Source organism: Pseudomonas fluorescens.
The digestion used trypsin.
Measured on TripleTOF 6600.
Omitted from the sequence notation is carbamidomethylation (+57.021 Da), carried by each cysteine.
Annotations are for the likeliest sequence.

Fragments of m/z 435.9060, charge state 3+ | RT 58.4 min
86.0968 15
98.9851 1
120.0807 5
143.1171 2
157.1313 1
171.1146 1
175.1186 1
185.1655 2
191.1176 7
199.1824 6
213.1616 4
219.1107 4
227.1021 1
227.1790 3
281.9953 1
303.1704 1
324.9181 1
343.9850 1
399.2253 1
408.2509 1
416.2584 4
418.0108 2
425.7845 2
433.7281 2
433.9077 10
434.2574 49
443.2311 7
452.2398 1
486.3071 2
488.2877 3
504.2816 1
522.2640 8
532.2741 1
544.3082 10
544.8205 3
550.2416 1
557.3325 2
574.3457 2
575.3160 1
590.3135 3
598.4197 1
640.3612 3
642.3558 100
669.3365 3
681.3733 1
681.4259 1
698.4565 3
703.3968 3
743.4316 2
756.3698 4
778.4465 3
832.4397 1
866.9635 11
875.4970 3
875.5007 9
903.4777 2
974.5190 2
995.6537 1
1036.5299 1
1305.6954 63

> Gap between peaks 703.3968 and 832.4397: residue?
Gap: 129.0429 | Match: glutamate (E) | Residue mass: 129.0426

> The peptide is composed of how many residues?
It has 12 residues.

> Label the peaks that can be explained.
86.0968: Imm-L/I; 120.0807: Imm-F; 191.1176: a2; 219.1107: b2; 443.2311: y8-H2O++; 452.2398: y8++; 544.3082: y10++; 590.3135: y5; 703.3968: y6; 832.4397: y7; 903.4777: y8; 974.5190: y9; 1305.6954: p

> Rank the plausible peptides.
1. AFIAAEIEDAKK (confident, 99%)

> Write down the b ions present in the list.
b2.

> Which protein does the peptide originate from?
Isocitrate dehydrogenase [NADP] (icd2, A0A379IEU5), residues 234 to 245 (other genes whose proteins hold it: 1).